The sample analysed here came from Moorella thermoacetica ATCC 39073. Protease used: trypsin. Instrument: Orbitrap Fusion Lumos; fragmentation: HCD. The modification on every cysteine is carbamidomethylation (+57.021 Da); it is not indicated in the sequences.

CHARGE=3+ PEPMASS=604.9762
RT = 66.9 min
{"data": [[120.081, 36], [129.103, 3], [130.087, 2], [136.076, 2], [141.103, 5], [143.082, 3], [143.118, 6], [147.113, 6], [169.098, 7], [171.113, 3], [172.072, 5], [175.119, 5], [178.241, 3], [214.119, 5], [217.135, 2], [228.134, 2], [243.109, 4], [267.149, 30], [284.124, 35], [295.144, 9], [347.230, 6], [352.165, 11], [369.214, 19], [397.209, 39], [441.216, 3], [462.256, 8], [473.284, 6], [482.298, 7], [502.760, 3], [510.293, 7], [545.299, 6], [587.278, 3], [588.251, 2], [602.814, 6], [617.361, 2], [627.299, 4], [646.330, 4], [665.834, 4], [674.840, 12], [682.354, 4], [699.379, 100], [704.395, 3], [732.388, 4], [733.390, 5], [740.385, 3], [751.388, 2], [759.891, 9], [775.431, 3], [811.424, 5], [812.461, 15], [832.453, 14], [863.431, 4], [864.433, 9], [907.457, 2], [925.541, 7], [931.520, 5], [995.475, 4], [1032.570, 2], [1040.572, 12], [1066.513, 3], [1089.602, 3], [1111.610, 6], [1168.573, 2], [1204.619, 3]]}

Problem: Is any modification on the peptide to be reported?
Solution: Affirmative: deamidation on N15.

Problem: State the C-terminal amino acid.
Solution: K, that is, lysine.

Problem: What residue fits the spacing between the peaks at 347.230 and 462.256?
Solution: Taking the difference yields 115.026, in agreement with asparagine (N) with deamidation, residue mass 115.027.

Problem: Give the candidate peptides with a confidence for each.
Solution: FFGLGSDGTVGANKN[+0.9840]SIK, probability 95%

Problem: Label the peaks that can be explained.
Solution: 120.081 = immonium F, 129.103 = y1-H2O, 130.087 = y1-NH3, 147.113 = y1, 228.134 = int GLG, 243.109 = int GAN, 267.149 = a2, 295.144 = b2, 347.230 = y3, 352.165 = b3, 462.256 = y4, 545.299 = y11²⁺, 602.814 = y12²⁺, 646.330 = y13²⁺, 665.834 = y14-H2O²⁺, 674.840 = y14²⁺, 704.395 = y6, 759.891 = y16²⁺, 775.431 = y7, 832.453 = y8, 931.520 = y9, 1032.570 = y10, 1204.619 = y12

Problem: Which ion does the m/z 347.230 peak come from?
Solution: The peak at m/z 347.230 belongs to y3, i.e. the last 3 residues (SIK), charge 1+.